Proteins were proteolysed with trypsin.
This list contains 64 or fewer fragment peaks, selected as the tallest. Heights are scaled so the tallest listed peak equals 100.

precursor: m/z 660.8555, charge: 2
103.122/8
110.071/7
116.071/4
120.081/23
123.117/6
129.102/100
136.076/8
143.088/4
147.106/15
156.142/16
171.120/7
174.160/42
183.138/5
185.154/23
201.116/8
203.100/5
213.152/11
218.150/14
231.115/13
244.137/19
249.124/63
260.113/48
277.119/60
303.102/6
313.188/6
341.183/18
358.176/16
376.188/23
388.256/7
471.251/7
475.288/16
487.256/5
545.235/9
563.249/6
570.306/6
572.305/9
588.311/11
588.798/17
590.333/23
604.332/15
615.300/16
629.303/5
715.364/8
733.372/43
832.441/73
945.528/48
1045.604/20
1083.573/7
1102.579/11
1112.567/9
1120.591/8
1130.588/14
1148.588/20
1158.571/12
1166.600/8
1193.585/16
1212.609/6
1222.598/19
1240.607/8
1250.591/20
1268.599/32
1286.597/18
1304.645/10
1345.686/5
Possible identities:
1. EFVIVEESGIAK - almost certain, 99%
Modified residues: none; Formula: C60H97N13O20; Monoisotopic mass: 1319.6973 Da; Share of listed intensity explained: 44%; Cleavages seen: 8 of 11; Observed mass: 1319.696 Da
Fragment assignments: y1-H2O = 129.10; y8 = 832.44; a2 = 249.12; b2 = 277.12; y9 = 945.53; y7 = 733.37; b3 = 376.19; immonium F = 120.08; b3-H2O = 358.18; y5 = 475.29; y6 = 604.33; y2 = 218.15; y7-H2O = 715.36; y4 = 388.26